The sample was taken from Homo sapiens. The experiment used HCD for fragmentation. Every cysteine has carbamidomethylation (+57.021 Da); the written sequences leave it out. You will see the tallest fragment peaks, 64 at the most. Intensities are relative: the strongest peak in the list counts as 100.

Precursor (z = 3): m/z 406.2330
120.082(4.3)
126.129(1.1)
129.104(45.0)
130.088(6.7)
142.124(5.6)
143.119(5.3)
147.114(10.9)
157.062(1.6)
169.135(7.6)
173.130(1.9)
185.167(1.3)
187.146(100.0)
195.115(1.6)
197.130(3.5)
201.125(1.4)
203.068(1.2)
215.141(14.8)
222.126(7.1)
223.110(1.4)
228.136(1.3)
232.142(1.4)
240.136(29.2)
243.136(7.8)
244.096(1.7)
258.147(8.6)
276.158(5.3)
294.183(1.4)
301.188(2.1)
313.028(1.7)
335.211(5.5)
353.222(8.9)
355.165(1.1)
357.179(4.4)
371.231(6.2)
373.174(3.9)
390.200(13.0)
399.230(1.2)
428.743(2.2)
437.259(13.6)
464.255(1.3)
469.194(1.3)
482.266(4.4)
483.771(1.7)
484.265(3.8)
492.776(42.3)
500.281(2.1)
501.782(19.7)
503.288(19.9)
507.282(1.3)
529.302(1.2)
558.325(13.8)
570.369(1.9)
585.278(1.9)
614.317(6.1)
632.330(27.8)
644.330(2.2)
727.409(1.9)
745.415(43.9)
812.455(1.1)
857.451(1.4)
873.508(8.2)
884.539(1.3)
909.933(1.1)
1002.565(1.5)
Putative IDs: {"TIEKLELNEK": "99%"}
Theoretical neutral mass: 1215.6711 Da
Error: +5.0 ppm
Cleavages seen: 9 of 9
Protein match: Platelet endothelial cell adhesion molecule (PECAM1, P16284)
Species: Homo sapiens
Neutral mass: 1215.677 Da
Stretches of unproven order: none
Ions assigned: 147.114 is y1 | 276.158 is y2 | 390.200 is y3 | 503.288 is y4 | 632.330 is y5 | 745.415 is y6 | 873.508 is y7 | 437.259 is y7²⁺ | 1002.565 is y8 | 501.782 is y8²⁺ | 558.325 is y9²⁺ | 215.141 is b2 | 129.104 is y1-H2O | 130.088 is y1-NH3 | 258.147 is y2-H2O | 373.174 is y3-NH3 | 614.317 is y5-H2O | 727.409 is y6-H2O | 428.743 is y7-NH3²⁺ | 492.776 is y8-H2O²⁺ | 197.130 is b2-H2O | 187.146 is a2 | 228.136 is LN internal | 243.136 is IE internal | 244.096 is NE internal | 353.222 is IEK-H2O internal | 357.179 is ELN internal | 371.231 is IEK internal